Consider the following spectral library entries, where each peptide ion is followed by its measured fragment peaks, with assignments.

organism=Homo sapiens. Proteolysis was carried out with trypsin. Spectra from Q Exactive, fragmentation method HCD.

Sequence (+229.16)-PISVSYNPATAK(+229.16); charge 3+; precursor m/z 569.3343
[120.081,9]; [136.076,58] = imm Y; [141.102,15] = int. PA-CO; [169.097,14] = int. PA; [223.108,12] = int. SY-CO; [230.170,52] = tag ion; [248.180,14]; [251.102,5] = int. SY
[252.134,8] = int. PAT-H2O; [270.145,5] = int. PAT; [278.113,10] = int. YN; [301.197,5] = y4-H2O^2+; [348.218,7]; [349.724,14] = y5-H2O^2+; [358.728,6] = y5^2+; [376.275,65] = y1
[412.312,13] = a2; [433.298,11]; [440.307,29] = b2; [447.312,50] = y2; [509.327,12] = b3-H2O; [527.339,52] = b3; [548.360,100] = y3; [598.413,10] = a4
[601.386,10] = y4-H2O; [608.396,13] = b4-H2O; [619.397,34] = y4; [626.407,44] = b4; [685.443,6] = a5; [695.428,47] = b5-H2O; [698.439,11] = y5-H2O; [713.439,74] = b5
[716.450,40] = y5; [830.494,5] = y6; [848.509,12] = a6; [858.493,17] = b6-H2O; [876.502,22] = b6; [893.527,6]; [945.524,5]; [990.545,45] = b7
ID confidence: secure

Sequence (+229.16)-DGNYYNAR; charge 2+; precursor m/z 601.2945
[136.076,100] = imm Y; [158.093,19] = y1-NH3; [175.119,59] = y1; [186.087,4] = int. NA; [229.130,10] = y2-NH3; [230.170,49] = tag ion; [246.156,6] = y2; [248.181,31]
[273.213,5]; [290.113,4]; [326.146,4]; [333.188,5]; [343.173,16] = y3-NH3; [345.198,26] = b1; [376.275,6]; [402.218,5] = b2
[470.246,5]; [488.267,6] = a3; [506.236,4] = y4-NH3; [516.262,59] = b3; [545.276,18]; [569.291,5]; [630.278,5]; [651.331,45] = a4
[679.325,62] = b4; [686.325,4] = y5; [783.342,4] = y6-NH3; [800.367,4] = y6; [814.395,10] = a5; [842.385,26] = b5; [846.367,24]; [857.391,72] = y7
[956.436,21] = b6; [972.421,10]; [982.445,4]; [1026.427,8]; [1029.438,4]; [1043.448,31]; [1044.448,33]; [1046.466,41]
ID confidence: secure

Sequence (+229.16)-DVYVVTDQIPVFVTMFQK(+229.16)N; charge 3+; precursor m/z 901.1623
[120.081,12] = imm F; [169.134,32] = int. PV-CO; [175.119,10]; [197.129,37] = int. PV; [217.082,14] = int. TD; [219.149,8]; [230.171,49] = tag ion; [244.093,7] = int. DQ
[248.181,7]; [344.197,24] = int. PVF; [345.141,14] = int. TDQ; [376.276,9]; [403.237,8]; [443.264,9] = int. PVFV; [444.266,25] = b2; [453.760,9]
[490.320,22] = y2; [601.351,9] = y3-NH3; [607.330,64] = b3; [618.378,17] = y3; [678.403,11] = a4; [706.399,100] = b4; [748.419,9] = y4-NH3; [765.447,27] = y4
[805.469,66] = b5; [896.488,15] = y5; [906.517,11] = b6; [924.474,7]; [980.508,8] = y6-NH3; [997.535,20] = y6; [1021.541,39] = b7; [1038.566,15]
[1096.604,10] = y7; [1149.601,37] = b8; [1243.673,8] = y8; [1262.683,15] = b9; [1422.767,7] = y10-NH3; [1439.794,11] = y10; [1440.796,11] = b11-H2O; [1643.851,9]
ID confidence: secure

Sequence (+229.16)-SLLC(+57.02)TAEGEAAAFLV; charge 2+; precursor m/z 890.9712
[120.081,40] = imm F; [175.119,13]; [187.072,40] = int. EG; [201.087,27] = int. AE; [230.170,22] = tag ion; [233.165,25]; [258.108,35] = int. AEG; [298.104,22] = int. EGE-H2O
[316.115,17] = int. EGE; [348.218,35]; [357.224,24]; [393.723,18]; [402.728,22]; [429.242,84]; [430.287,28] = b2; [438.247,42]
[502.768,49]; [522.273,16]; [522.311,16]; [531.279,62]; [543.371,56] = b3; [572.835,13]; [586.833,59]; [595.800,20]
[631.318,14]; [636.366,24]; [671.885,17]; [703.402,68] = b4; [764.917,40]; [786.437,22] = b5-H2O; [804.449,77] = b5; [857.474,14] = b6-H2O
[875.487,98] = b6; [929.542,18]; [1004.529,100] = b7; [1042.627,13]; [1061.552,42] = b8; [1190.593,35] = b9; [1261.631,20] = b10; [1332.665,14] = b11
ID confidence: secure